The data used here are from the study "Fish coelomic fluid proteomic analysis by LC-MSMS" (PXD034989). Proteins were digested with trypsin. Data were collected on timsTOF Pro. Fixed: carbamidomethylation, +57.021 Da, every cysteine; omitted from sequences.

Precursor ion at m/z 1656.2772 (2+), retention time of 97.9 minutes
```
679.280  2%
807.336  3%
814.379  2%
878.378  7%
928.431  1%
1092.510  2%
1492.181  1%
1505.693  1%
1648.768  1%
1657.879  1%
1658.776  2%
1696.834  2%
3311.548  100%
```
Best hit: AAVSDQLENTYTMALLSYTFTLAQNQDM(ox)R [fairly confident, 90%]
PTMs: oxidation on M28
Molecular formula: C142H223N37O50S2
Calculated mass: 3310.5486 Da
Bonds covered: 7 of 28
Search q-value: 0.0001
Measured neutral mass: 3310.540 Da
Peak identities:
y5	679.280
y6	807.336
b8	814.379
y7	878.378
b9	928.431
y9	1092.510
y25^2+	1492.181
prec	3311.548